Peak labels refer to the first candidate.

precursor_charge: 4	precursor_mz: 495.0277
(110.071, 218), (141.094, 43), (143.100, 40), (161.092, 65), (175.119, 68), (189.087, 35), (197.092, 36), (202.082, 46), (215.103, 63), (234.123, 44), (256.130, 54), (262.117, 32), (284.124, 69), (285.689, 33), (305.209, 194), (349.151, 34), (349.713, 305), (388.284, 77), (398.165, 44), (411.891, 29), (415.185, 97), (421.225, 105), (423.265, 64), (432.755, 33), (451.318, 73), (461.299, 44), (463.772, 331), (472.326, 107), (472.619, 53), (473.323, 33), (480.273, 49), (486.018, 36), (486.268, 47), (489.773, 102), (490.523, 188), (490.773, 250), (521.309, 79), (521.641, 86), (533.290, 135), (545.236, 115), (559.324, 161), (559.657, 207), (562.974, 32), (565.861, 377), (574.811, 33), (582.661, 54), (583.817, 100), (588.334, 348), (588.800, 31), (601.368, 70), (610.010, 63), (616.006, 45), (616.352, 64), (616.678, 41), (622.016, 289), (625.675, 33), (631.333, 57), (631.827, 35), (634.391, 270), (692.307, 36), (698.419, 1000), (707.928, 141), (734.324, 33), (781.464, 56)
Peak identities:
mz,ion
698.42,y6
565.86,y7^2
588.33,y12^3
349.71,y6^2
622.02,y13^3
634.39,y8^2
490.77,p-NH3^4
110.07,H immonium
559.66,y11^3 M+1
490.52,p-H2O^4
559.32,y11^3
707.93,y9^2
545.24,b5-H2O
472.33,y4
415.19,b7-H2O^2
521.64,y10^3 M+1
521.31,y10^3
601.37,y5
284.12,b3-H2O
175.12,y1
161.09,internal-TS-CO
423.27,y8^3
215.10,b2
631.33,b8-H2O^2
781.46,y10^2
202.08,internal-SN
234.12,internal-NF-CO
398.17,b4-H2O
692.31,b6-H2O
197.09,b2-H2O
189.09,internal-TS
631.83,b8-NH3^2
349.15,internal-SNF
262.12,internal-NF
Proposed peptide: [Acetyl]-ATSNFFHK[iTRAQ8plex]PELALR
Estimated probability: 99%
PTMs: acetylation on the N-terminus and an iTRAQ 8-plex tag on K8; Chemical formula: C84[13C]7H141N24[15N]O24; Theoretical neutral mass: 1976.0787 Da; Error: +1.5 ppm; Intensity explained: 71%; Backbone bonds with an ion: 11 of 13; From protein: eIF3a PCI domain-containing protein (PTTT1_LOCUS14260, A0A8J9S606); Position in protein: 2-15; Organism: Phaeodactylum tricornutum; Neutral mass: 1976.082 Da; Residues whose order the peaks leave open: L11-L13

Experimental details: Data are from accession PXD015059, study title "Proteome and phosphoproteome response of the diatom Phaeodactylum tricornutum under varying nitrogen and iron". Source organism: Phaeodactylum tricornutum. Experimental condition: material: cells. Peptides were generated by digestion with trypsin. The measurements were made on LTQ Orbitrap Velos.